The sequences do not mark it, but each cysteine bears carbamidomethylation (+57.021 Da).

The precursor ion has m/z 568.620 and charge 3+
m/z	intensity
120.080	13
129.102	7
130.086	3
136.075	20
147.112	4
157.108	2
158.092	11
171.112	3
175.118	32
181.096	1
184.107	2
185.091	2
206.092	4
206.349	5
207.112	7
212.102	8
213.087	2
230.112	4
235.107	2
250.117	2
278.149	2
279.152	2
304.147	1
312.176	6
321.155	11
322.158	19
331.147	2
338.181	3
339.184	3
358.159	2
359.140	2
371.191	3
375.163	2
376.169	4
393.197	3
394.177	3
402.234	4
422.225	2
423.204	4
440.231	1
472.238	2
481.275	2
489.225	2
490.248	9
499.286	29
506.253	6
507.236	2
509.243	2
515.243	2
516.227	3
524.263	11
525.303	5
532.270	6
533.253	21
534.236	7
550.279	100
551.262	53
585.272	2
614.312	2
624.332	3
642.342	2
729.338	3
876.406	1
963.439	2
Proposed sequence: (+42.01)-LKGEATVSFDDPPSAK - likely; else LK(+42.01)GEATVSFDDPPSAK - unlikely
Precursor neutral mass: 1702.838 Da
Labelled peaks (top candidate): [(120.080, "imm F"), (129.102, "y1-18"), (130.086, "y1-17"), (147.112, "y1"), (171.112, "b3^2"), (402.234, "y4"), (481.275, "y5-18"), (499.286, "y5"), (614.312, "y6"), (624.332, "b6-18"), (642.342, "b6"), (729.338, "y7"), (876.406, "y8"), (963.439, "y9")]

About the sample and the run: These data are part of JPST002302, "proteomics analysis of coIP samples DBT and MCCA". The origin of the sample is Mus musculus. Sample details: treatment: anti-DBT antibody pull-down. Proteins were subjected to digestion with trypsin. Fragmentation was carried out by HCD, with Q Exactive as the instrument.